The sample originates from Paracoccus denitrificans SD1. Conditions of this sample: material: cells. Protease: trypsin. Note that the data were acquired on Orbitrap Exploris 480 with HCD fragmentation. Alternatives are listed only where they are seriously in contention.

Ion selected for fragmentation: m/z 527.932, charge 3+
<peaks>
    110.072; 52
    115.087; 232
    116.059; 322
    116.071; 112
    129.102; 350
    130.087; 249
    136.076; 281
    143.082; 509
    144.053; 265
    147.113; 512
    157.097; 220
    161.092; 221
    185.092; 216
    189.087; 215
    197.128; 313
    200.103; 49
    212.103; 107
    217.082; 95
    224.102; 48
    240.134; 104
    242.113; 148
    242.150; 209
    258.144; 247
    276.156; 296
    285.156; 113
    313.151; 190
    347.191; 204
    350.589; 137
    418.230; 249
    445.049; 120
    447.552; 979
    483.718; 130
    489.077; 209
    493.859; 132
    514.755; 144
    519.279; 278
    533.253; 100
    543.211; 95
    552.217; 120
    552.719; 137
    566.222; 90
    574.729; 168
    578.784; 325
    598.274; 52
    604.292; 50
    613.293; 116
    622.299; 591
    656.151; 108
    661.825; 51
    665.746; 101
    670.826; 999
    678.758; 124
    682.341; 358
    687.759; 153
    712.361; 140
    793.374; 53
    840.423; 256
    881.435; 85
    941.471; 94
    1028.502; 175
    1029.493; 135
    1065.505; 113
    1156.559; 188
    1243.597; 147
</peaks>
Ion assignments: y1 +K = 147.113, y2 +E = 276.156, y6 = 712.361, y8 +GA = 840.423, y9 +T = 941.471, y10 +S = 1028.502, y10 2+ = 514.755, y12 +GA = 1156.559, y12 2+ = 578.784, y13 +S = 1243.597, y13 2+ = 622.299, y14 2+ +P = 670.826, y14 3+ = 447.552, b2 +AA = 143.082, b3 +V = 242.150, b14 2+ = 604.292, y1-H2O = 129.102, y1-NH3 = 130.087, y2-H2O = 258.144, y13-H2O 2+ = 613.293, y14-H2O 2+ = 661.825, a2 = 115.087, internal-PS-CO = 157.097, internal-ST-CO = 161.092, internal-PS = 185.092, internal-ST = 189.087, internal-VP = 197.128, internal-PSG-H2O = 224.102, internal-PSG = 242.113, internal-PSGA = 313.151, H immonium = 110.072
Peptide call: AAVPSGASTGAHEAVEK (prob. 0.99)
Modified residues: none; Matched intensity: 63%; Backbone bonds with an ion: 11 of 16; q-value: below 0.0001; Organism: Paracoccus denitrificans; Residues the ladder does not order: G6-A7, G10-A11, H12-A14